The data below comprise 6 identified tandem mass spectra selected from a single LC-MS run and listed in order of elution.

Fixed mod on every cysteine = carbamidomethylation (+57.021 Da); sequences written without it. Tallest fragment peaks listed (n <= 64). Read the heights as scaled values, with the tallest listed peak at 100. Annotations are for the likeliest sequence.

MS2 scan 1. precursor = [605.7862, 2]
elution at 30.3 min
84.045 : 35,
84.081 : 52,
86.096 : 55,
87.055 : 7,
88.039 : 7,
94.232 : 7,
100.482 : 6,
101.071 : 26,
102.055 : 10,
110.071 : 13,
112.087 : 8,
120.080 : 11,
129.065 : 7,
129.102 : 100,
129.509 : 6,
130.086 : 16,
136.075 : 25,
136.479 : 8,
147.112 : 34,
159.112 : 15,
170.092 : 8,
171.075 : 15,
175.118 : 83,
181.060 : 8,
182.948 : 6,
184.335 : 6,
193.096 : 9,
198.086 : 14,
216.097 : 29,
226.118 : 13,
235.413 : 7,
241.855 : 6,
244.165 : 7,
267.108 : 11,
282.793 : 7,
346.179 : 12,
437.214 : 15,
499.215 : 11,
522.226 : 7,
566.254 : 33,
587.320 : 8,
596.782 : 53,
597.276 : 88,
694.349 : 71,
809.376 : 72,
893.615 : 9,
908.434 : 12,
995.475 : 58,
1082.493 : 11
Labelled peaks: 84.05: immonium E-18, 84.08: immonium K-17, 88.04: immonium D, 101.07: a1, 102.06: immonium E, 112.09: immonium R-17, 120.08: immonium F, 175.12: y1, 198.09: b2-18, 216.10: b2, 437.21: y3, 499.22: b5-18, 566.25: y4, 596.78: precursor-18^2, 597.28: precursor-17^2, 694.35: y5, 809.38: y6, 995.48: y8
Putative peptide: QSSVDKEFDR
Est. probability: 0.99
PTMs: none
Formula: C50H79N15O20
Protein match: P-type Cu(+) transporter (MEDL_5641, A0A8S3Q6R1)
Protein positions: 272-281

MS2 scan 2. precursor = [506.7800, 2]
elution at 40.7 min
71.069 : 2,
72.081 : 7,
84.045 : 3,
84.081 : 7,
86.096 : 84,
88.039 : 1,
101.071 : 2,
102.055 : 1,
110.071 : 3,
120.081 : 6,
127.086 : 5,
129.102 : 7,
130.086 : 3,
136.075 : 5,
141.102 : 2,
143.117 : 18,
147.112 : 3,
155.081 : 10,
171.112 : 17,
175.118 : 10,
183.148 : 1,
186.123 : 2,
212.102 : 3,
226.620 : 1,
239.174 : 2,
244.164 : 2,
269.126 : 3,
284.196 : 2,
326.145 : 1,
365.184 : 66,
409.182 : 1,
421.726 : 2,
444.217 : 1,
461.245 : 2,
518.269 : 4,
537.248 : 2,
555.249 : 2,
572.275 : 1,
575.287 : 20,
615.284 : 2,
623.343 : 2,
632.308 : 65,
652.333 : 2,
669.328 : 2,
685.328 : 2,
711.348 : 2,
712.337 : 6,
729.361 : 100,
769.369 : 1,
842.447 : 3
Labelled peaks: 84.05: immonium Q-17, 86.10: immonium L/I, 101.07: immonium Q, 127.09: PG-28 internal, 143.12: a2, 155.08: PG internal, 171.11: b2, 175.12: y1, 212.10: PGG internal, 269.13: PGGG internal, 284.20: b3, 326.15: PGGGG internal, 365.18: y8^2, 421.73: y9^2, 444.22: y4-17, 461.25: y4, 518.27: y5, 575.29: y6, 615.28: y7-17, 632.31: y7, 711.35: y8-18, 712.34: y8-17, 729.36: y8, 842.45: y9
Putative peptide: GIIPGGGGTQR
Est. probability: 0.99
PTMs: none
Formula: C42H73N15O14
Protein match: AUH (MEDL_12430, A0A8S3QPT5)
Protein positions: 253-263

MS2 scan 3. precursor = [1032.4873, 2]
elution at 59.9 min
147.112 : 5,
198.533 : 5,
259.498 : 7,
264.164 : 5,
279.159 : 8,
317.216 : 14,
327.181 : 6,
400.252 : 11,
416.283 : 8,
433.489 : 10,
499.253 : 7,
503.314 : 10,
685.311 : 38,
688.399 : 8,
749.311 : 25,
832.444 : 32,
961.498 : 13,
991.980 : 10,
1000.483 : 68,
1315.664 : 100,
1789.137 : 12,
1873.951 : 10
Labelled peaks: 147.11: y1, 317.22: y3, 416.28: y4, 503.31: y5, 685.31: b7-64, 688.40: y7, 749.31: b7, 832.44: y9, 961.50: y10, 1000.48: precursor-64^2, 1315.66: y13
Putative peptide: KESAM[+15.9949]GEPAWEGSGQSVGLK
Est. probability: 0.90
PTMs: oxidation on M5
Formula: C87H138N24O32S
Protein match: Actin-modulator (MEDL_13851, A0A8S3QXW2)
Protein positions: 30-49

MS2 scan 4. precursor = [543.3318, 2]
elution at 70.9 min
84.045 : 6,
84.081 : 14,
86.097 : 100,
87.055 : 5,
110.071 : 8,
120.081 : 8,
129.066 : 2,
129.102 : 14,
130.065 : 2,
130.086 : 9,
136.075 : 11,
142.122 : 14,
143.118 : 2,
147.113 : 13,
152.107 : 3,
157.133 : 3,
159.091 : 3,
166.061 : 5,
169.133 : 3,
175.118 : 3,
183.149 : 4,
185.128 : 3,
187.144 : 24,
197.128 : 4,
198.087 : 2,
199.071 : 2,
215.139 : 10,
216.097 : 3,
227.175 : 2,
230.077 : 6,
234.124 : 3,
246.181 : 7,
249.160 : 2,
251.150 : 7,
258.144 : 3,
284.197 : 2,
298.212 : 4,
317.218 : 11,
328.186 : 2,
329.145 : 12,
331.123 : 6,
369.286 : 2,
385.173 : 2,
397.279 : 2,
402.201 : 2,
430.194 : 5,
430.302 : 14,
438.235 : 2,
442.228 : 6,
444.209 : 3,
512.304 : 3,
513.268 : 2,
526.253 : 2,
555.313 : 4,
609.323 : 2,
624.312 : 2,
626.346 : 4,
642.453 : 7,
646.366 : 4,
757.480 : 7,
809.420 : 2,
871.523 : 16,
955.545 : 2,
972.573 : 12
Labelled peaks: 84.08: immonium K-17, 86.10: immonium L/I, 87.06: immonium N, 129.10: y1-18, 130.09: y1-17, 147.11: y1, 157.13: LA-28 internal, 185.13: LA internal, 187.14: a2, 197.13: b2-18, 198.09: TN-18 internal, 215.14: b2, 216.10: TN internal, 227.18: IL internal, 230.08: ND internal, 246.18: y2, 284.20: LAV internal, 298.21: ILA internal, 317.22: y3, 328.19: DVI internal, 329.15: NDV internal, 331.12: TND internal, 397.28: VILA internal, 430.19: TNDV internal, 430.30: y4, 442.23: NDVI internal, 444.21: b4, 526.25: b5-17, 642.45: y6, 757.48: y7, 871.52: y8, 955.55: y9-17, 972.57: y9
Putative peptide: ITNDVILAVK
Est. probability: 0.99
PTMs: none
Formula: C49H88N12O15

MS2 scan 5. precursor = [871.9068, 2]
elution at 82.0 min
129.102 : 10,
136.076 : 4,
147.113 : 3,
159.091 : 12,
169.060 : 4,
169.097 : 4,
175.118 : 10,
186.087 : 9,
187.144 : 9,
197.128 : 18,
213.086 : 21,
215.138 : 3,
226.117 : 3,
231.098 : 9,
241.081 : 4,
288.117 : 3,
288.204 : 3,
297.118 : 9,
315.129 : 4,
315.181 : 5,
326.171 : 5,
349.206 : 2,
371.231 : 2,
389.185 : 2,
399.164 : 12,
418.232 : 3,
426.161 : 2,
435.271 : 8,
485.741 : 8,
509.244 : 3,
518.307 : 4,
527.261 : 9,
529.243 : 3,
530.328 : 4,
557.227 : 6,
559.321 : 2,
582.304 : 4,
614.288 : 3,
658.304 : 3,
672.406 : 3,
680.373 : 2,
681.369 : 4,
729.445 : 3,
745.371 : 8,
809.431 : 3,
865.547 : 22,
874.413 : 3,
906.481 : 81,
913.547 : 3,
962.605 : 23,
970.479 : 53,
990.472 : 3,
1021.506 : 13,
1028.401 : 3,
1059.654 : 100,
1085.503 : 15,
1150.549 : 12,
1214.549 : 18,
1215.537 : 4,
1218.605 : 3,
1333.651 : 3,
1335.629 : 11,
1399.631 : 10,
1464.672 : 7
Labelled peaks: 136.08: immonium Y, 175.12: y1, 187.14: a2, 197.13: b2-18, 215.14: b2, 288.12: TEG internal, 288.20: y2, 297.12: EGQ-18 internal, 315.13: EGQ internal, 326.17: b3-18, 435.27: y3, 485.74: y7^2, 518.31: y4-64, 582.30: y4, 658.30: b6, 681.37: y5-64, 745.37: y5, 809.43: y6-64, 906.48: y7-64, 970.48: y7, 1021.51: y8-64, 1085.50: y8, 1150.55: y9-64, 1214.55: y9, 1335.63: y11-64, 1399.63: y11, 1464.67: y12-64
Putative peptide: ITEGQEDPQYM[+15.9949]FLR
Est. probability: 0.99
PTMs: oxidation on M11
Formula: C76H115N19O26S
Protein match: Spectrin beta chain (MEDL_33066, A0A8S3SNE2)
Protein positions: 1038-1051

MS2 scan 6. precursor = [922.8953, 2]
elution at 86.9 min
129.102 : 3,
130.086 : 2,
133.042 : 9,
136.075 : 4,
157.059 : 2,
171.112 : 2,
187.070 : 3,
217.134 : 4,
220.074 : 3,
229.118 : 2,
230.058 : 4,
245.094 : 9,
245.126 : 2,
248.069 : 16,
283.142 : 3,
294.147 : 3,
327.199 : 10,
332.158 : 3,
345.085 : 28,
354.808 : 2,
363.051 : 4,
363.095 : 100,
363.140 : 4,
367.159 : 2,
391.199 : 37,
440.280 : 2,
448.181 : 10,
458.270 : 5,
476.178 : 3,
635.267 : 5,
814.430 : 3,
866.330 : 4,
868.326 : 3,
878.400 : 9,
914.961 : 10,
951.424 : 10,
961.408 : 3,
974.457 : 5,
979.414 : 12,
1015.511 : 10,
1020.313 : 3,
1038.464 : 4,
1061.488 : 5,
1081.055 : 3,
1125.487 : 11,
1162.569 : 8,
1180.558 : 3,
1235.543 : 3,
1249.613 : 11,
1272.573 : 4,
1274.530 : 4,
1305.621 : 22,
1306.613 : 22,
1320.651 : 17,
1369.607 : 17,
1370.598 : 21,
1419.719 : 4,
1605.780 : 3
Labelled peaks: 129.10: y1-18, 130.09: y1-17, 133.04: a1, 217.13: PF-28 internal, 220.07: a2, 229.12: DL internal, 230.06: b2-18, 245.09: PM[+15.9949] internal, 245.13: PF internal, 248.07: b2, 294.15: y2, 327.20: y3-64, 332.16: PFS internal, 345.09: b3-18, 363.10: b3, 391.20: y3, 448.18: a4, 476.18: b4, 635.27: PFSSTD internal, 951.42: y8, 974.46: y9-64, 1038.46: y9, 1061.49: y10-64, 1125.49: y10, 1369.61: y12
Putative peptide: CSDLPFSSTDCALPM[+15.9949]K
Est. probability: 0.99
PTMs: oxidation on M15
Formula: C76H121N19O28S3

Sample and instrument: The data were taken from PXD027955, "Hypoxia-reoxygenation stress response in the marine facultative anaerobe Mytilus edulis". Organism of origin: Mytilus edulis. Sample details: material: digestive gland mitochondria; extract: phosphoprotein enrichment; treatment: normoxic control. Peptides were produced with trypsin as the protease. Source instrument: Q Exactive.